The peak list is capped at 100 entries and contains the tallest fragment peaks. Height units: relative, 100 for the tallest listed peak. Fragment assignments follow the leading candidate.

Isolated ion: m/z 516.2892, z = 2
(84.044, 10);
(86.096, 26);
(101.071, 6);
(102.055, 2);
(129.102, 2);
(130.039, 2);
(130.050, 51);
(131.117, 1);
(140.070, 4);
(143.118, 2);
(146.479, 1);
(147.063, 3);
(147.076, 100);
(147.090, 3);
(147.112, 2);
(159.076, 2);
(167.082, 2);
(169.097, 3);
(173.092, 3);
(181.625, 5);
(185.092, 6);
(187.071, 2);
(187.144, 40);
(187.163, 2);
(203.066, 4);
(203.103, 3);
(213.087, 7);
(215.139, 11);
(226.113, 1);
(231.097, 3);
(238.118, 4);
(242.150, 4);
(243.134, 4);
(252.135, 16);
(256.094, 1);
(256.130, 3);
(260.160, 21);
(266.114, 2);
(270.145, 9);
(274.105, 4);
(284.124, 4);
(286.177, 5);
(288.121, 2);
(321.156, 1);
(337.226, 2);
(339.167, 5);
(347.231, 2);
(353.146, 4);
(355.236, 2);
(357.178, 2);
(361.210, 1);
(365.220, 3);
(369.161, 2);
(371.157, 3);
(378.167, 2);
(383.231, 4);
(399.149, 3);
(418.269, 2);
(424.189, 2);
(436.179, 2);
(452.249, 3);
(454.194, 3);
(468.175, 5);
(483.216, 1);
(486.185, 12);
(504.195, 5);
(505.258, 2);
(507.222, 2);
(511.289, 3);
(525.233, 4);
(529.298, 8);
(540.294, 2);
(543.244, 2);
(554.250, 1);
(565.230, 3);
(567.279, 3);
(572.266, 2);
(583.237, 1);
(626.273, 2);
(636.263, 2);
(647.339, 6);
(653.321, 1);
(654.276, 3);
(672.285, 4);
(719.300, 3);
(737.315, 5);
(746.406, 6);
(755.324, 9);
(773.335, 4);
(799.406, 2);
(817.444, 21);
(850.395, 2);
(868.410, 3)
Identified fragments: 86.096 (imm L/I), 129.102 (y1-H2O), 147.112 (y1), 187.144 (a2), 215.139 (b2), 286.177 (b3), 288.121 (int. DAT), 347.231 (y3), 418.269 (y4), 647.339 (y6), 746.406 (y7), 817.444 (y8)
Call: TLAVNDATVK (0.70)

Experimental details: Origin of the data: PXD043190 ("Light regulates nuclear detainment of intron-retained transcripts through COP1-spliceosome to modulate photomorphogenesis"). Source species: Arabidopsis thaliana. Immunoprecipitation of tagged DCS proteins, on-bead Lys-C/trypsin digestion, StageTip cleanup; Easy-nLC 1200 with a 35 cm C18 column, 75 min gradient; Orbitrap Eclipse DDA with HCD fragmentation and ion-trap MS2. Recorded for this sample: genotype: DCS2 overexpression (YFP tag); treatment: immunoprecipitation bait DCS2 (YFP tag). Digestion was done with trypsin. Fragment ions were generated by HCD.